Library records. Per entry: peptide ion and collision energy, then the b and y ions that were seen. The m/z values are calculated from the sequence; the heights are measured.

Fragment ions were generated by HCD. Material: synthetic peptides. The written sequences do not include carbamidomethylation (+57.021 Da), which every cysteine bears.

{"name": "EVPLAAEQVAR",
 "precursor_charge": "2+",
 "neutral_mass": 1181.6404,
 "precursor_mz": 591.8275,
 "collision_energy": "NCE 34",
 "moz": [175.1190, 229.1183, 246.1561, 326.1711, 337.1850, 345.2245, 372.7036, 429.2456, 439.2551, 473.2831, 477.7720, 510.2922, 527.3062, 602.3256, 673.3628, 710.3719, 744.3999, 857.4839, 954.5367],
 "ab": [5.8, 5.7, 3.5, 1.3, 0.1, 3.1, 0.2, 0.7, 0.2, 11.6, 30.4, 0.4, 0.3, 15.6, 36.3, 0.2, 100.0, 33.4, 40.6],
 "assignment": ["y1", "b2", "y2", "b3", "y6(2+)", "y3", "y7(2+)", "y8(2+)", "b4", "y4", "y9(2+)", "b5", "y10(2+)", "y5", "y6", "b7", "y7", "y8", "y9"]}

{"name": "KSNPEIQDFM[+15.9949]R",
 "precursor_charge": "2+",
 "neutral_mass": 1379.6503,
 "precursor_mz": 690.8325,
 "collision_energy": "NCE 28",
 "moz": [175.1190, 216.1343, 330.1772, 469.2228, 526.2475, 556.2725, 583.2690, 584.2497, 669.3566, 712.3083, 825.3923, 912.4421, 954.4349, 1051.4877, 1165.5306, 1252.5626],
 "ab": [17.3, 11.3, 49.3, 53.4, 50.3, 11.2, 22.0, 13.8, 10.9, 45.9, 31.1, 32.3, 11.6, 100.0, 21.6, 30.0],
 "assignment": ["y1", "b2", "b3", "y3", "y8(2+)", "b5", "y9(2+)", "y4", "b6", "y5", "y6", "b8", "y7", "y8", "y9", "y10"]}

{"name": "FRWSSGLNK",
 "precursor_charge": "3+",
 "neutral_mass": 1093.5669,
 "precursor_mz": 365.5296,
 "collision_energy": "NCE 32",
 "moz": [147.1128, 261.1557, 304.1768, 374.2398, 431.2613, 474.2565, 490.2561, 518.2933, 577.2881, 605.3253, 721.3416],
 "ab": [100.0, 87.4, 83.7, 21.4, 48.4, 4.9, 17.6, 28.7, 18.5, 8.3, 9.3],
 "assignment": ["y1", "y2", "b2", "y3", "y4", "y8(2+)", "b3", "y5", "b4", "y6", "b6"]}

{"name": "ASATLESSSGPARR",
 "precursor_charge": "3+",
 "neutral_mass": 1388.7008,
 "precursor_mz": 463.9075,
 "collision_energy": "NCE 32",
 "moz": [159.0764, 175.1190, 230.1135, 250.1586, 278.6693, 322.1854, 331.1612, 331.2201, 365.7014, 409.2174, 473.7387, 499.3099, 530.2807, 580.8046, 616.3231, 659.8391, 730.3954, 817.4275, 946.4701],
 "ab": [21.1, 11.8, 2.0, 0.7, 2.1, 2.2, 3.7, 0.6, 5.3, 43.7, 77.9, 1.4, 80.7, 98.7, 100.0, 45.2, 1.9, 3.4, 2.0],
 "assignment": ["b2", "y1", "b3", "y4(2+)", "y5(2+)", "y6(2+)", "b4", "y2", "y7(2+)", "y8(2+)", "y9(2+)", "y4", "y10(2+)", "y11(2+)", "y12(2+)", "y13(2+)", "y7", "y8", "y9"]}

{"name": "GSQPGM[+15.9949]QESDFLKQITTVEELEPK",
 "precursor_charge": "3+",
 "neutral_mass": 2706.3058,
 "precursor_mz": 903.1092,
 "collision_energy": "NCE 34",
 "moz": [145.0608, 147.1128, 244.1656, 373.2082, 486.2922, 615.3348, 707.8930, 744.3774, 843.4458, 944.4935, 1045.5411, 1067.5493, 1158.6252, 1169.5778, 1218.1041, 1286.6838, 1414.7788],
 "ab": [4.0, 17.5, 100.0, 8.5, 10.1, 8.7, 4.2, 11.8, 10.0, 15.0, 28.3, 3.1, 18.3, 4.4, 8.2, 14.9, 5.5],
 "assignment": ["b2", "y1", "y2", "y3", "y4", "y5", "y12(2+)", "y6", "y7", "y8", "y9", "y18(2+)", "y10", "y20(2+)", "y21(2+)", "y11", "y12"]}

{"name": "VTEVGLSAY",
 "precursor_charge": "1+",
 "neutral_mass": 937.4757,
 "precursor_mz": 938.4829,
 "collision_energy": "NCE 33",
 "moz": [182.0812, 201.1234, 253.1183, 330.1660, 340.1503, 429.2344, 453.2344, 486.2558, 510.2558, 599.3399, 686.3719, 757.4091],
 "ab": [35.6, 54.6, 24.3, 100.0, 19.2, 14.8, 2.2, 26.6, 3.7, 10.3, 2.7, 2.5],
 "assignment": ["y1", "b2", "y2", "b3", "y3", "b4", "y4", "b5", "y5", "b6", "b7", "b8"]}

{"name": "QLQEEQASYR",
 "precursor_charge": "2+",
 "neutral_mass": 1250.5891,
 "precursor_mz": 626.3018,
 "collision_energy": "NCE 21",
 "moz": [175.1190, 242.1499, 338.1823, 370.2085, 425.2143, 496.2514, 499.2511, 505.7305, 562.2725, 624.3100, 628.2937, 753.3526, 827.3893, 882.3952, 914.4214, 1010.4537, 1123.5378],
 "ab": [20.5, 53.7, 36.3, 19.1, 79.1, 87.3, 6.9, 49.0, 7.6, 90.6, 12.9, 68.2, 5.9, 100.0, 5.7, 93.9, 4.6],
 "assignment": ["y1", "b2", "y2", "b3", "y3", "y4", "b4", "y8(2+)", "y9(2+)", "y5", "b5", "y6", "b7", "y7", "b8", "y8", "y9"]}

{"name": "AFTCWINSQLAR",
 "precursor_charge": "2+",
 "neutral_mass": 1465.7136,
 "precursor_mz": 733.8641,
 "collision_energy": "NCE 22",
 "moz": [175.1190, 219.1128, 246.1561, 320.1605, 359.2401, 480.1911, 487.2987, 494.2722, 624.8113, 666.2704, 688.3737, 698.3455, 779.3545, 801.4577, 893.3975, 980.4294, 987.5370, 1108.4880, 1147.5677, 1221.5721, 1248.6154, 1292.6093],
 "ab": [17.7, 24.1, 24.2, 20.3, 18.4, 13.3, 14.3, 1.9, 96.0, 23.4, 100.0, 12.6, 25.7, 79.6, 6.6, 3.8, 70.6, 5.4, 34.6, 6.3, 24.9, 5.1],
 "assignment": ["y1", "b2", "y2", "b3", "y3", "b4", "y4", "y8(2+)", "y10(2+)", "b5", "y6", "y11(2+)", "b6", "y7", "b7", "b8", "y8", "b9", "y9", "b10", "y10", "b11"]}

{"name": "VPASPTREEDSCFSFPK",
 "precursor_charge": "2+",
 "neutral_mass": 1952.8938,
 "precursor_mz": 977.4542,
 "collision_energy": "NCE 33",
 "moz": [147.1128, 197.1284, 244.1656, 268.1656, 355.1976, 391.2340, 478.2660, 625.3344, 665.2906, 738.8248, 782.3408, 800.3590, 843.8751, 872.3971, 927.9200, 967.4843, 987.4241, 1082.5112, 1169.5433, 1329.5740, 1476.6423, 1563.6744, 1710.7428],
 "ab": [15.6, 3.7, 100.0, 2.0, 4.2, 15.4, 7.3, 4.0, 6.8, 2.2, 7.5, 1.4, 3.9, 14.1, 17.9, 5.8, 1.5, 26.7, 6.2, 5.6, 4.6, 9.4, 14.6],
 "assignment": ["y1", "b2", "y2", "b3", "b4", "y3", "y4", "y5", "b12(2+)", "b13(2+)", "b14(2+)", "y13(2+)", "y14(2+)", "y7", "y16(2+)", "b9", "y8", "b10", "b11", "b12", "b13", "b14", "b15"]}

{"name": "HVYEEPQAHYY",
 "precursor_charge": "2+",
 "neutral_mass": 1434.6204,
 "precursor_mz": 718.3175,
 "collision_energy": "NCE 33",
 "moz": [182.0812, 237.1346, 341.1532, 345.1445, 400.1979, 442.2009, 482.2034, 529.2405, 546.2489, 553.2405, 627.7805, 658.2831, 681.2991, 755.3359, 778.3519, 883.3945, 907.3945, 954.4316, 1036.4370, 1091.4905, 1199.5004, 1298.5688],
 "ab": [3.0, 100.0, 1.9, 12.7, 10.7, 4.3, 42.9, 11.4, 18.7, 13.4, 3.2, 43.0, 1.5, 2.3, 41.8, 13.4, 4.8, 51.8, 9.7, 3.7, 41.9, 9.4],
 "assignment": ["y1", "b2", "y5(2+)", "y2", "b3", "b7(2+)", "y3", "b4", "b9(2+)", "y4", "b10(2+)", "b5", "y5", "b6", "y6", "b7", "y7", "b8", "y8", "b9", "y9", "y10"]}

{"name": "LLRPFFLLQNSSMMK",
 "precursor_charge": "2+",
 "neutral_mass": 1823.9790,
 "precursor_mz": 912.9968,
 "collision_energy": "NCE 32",
 "moz": [147.1128, 227.1754, 278.1533, 383.2765, 409.1938, 444.2787, 496.2258, 500.8208, 564.8500, 583.2578, 621.8715, 627.3977, 665.3875, 697.3008, 774.4661, 799.9127, 825.3593, 887.5502, 938.4434, 1000.6342, 1051.5275, 1128.6929, 1198.5958, 1242.7357, 1329.7678, 1345.6643, 1416.7998, 1442.7170, 1547.8403, 1678.8807],
 "ab": [68.2, 12.9, 100.0, 82.7, 37.6, 15.6, 31.3, 22.1, 23.2, 29.2, 23.9, 14.7, 21.5, 27.7, 41.8, 5.6, 19.1, 78.5, 15.9, 90.5, 11.1, 62.5, 9.8, 26.0, 13.3, 6.8, 36.5, 31.4, 42.6, 22.9],
 "assignment": ["y1", "b2", "y2", "b3", "y3", "b7(2+)", "y4", "b8(2+)", "b9(2+)", "y5", "b10(2+)", "b5", "b11(2+)", "y6", "b6", "y13(2+)", "y7", "b7", "y8", "b8", "y9", "b9", "y10", "b10", "b11", "y11", "b12", "y12", "b13", "b14"]}

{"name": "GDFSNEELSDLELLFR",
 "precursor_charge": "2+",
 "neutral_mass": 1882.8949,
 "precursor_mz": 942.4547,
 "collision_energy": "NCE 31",
 "moz": [173.0557, 175.1190, 320.1241, 322.1874, 407.1561, 435.2714, 548.3555, 650.2416, 677.3981, 779.2842, 790.4822, 892.3683, 905.5091, 992.5411, 1105.6252, 1234.6677, 1363.7103, 1477.7533, 1564.7853],
 "ab": [2.6, 21.9, 10.0, 23.7, 3.2, 23.5, 28.4, 5.5, 17.7, 2.7, 43.3, 2.0, 28.7, 100.0, 74.5, 57.1, 28.8, 21.4, 12.9],
 "assignment": ["b2", "y1", "b3", "y2", "b4", "y3", "y4", "b6", "y5", "b7", "y6", "b8", "y7", "y8", "y9", "y10", "y11", "y12", "y13"]}

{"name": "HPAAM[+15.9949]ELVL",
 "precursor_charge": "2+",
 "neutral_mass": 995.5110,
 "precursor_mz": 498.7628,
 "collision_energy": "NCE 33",
 "moz": [132.1019, 231.1703, 235.1190, 262.6179, 306.1561, 327.1392, 377.1932, 383.6812, 524.2286, 653.2712, 766.3552, 865.4236],
 "ab": [17.7, 13.6, 14.6, 15.5, 1.7, 26.1, 8.9, 1.8, 16.6, 100.0, 42.3, 7.9],
 "assignment": ["y1", "y2", "b2", "b5(2+)", "b3", "b6(2+)", "b4", "b7(2+)", "b5", "b6", "b7", "b8"]}

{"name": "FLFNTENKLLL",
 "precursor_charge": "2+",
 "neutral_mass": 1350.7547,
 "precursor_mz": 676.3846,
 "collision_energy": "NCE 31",
 "moz": [132.1019, 245.1860, 261.1598, 522.2711, 600.4079, 944.5411, 994.4993, 1091.6095, 1107.5834],
 "ab": [22.3, 46.1, 100.0, 8.6, 11.2, 26.1, 30.5, 35.0, 78.5],
 "assignment": ["y1", "y2", "b2", "b4", "y5", "y8", "b8", "y9", "b9"]}